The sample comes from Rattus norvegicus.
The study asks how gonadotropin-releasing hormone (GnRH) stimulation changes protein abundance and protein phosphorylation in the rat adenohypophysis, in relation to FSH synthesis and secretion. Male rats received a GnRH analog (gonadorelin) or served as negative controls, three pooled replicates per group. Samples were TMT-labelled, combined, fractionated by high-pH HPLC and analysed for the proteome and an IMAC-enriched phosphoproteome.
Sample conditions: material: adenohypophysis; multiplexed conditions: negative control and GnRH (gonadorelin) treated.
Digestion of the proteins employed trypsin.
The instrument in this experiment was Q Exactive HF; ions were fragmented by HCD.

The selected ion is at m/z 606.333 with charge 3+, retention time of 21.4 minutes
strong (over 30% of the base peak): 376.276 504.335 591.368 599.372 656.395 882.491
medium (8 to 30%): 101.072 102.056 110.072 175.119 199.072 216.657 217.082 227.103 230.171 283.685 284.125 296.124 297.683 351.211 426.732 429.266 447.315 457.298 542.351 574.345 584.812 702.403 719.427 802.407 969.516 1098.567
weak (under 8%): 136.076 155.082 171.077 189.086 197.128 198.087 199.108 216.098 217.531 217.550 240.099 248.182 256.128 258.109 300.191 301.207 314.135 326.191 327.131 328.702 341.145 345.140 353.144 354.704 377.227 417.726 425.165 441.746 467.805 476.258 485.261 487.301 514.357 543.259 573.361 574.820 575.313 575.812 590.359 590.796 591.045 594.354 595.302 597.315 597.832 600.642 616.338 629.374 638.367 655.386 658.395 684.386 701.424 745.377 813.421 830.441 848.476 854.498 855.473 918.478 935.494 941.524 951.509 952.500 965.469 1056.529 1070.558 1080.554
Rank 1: (tmt)-AQIGGPESEQSGAK(tmt)
Chance of being right: 99%
Also possible: none
PTMs: a TMT 6/10/11-plex tag on the N-terminus and a TMT 6/10/11-plex tag on K14; Explained intensity: 71%; Source protein: Heat shock protein beta-1 (Hspb1, P42930); Residues: 193-206; Precursor neutral mass: 1815.977 Da
Assignments: {"Q immonium": 101.072, "E immonium": 102.056, "int(GP)": 155.082, "int(ES-CO)": 189.086, "int(QS-H2O)": 198.087, "int(ES-H2O)": 199.072, "int(PE-CO)": 199.108, "int(QS)": 216.098, "int(ES)": 217.082, "int(PE)": 227.103, "whole tag": 230.171, "int(EQ-H2O)": 240.099, "int(EQ)": 258.109, "int(GPE)": 284.125, "int(PES-H2O)": 296.124, "b1": 301.207, "int(PES)": 314.135, "int(SEQ-H2O)": 327.131, "int(GGPE)": 341.145, "int(SEQ)": 345.140, "y5-H2O++": 351.211, "y1": 376.276, "b2": 429.266, "y2": 447.315, "y3": 504.335, "a3": 514.357, "b3": 542.351, "y4-H2O": 573.361, "y4-NH3": 574.345, "y4": 591.368, "b4": 599.372, "b5": 656.395, "y5-NH3": 702.403, "y5": 719.427, "y6": 848.476, "a7": 854.498, "b7": 882.491, "y7-NH3": 918.478, "y7": 935.494, "a8": 941.524, "b8-H2O": 951.509, "b8-NH3": 952.500, "b8": 969.516, "b9-H2O": 1080.554, "b9": 1098.567}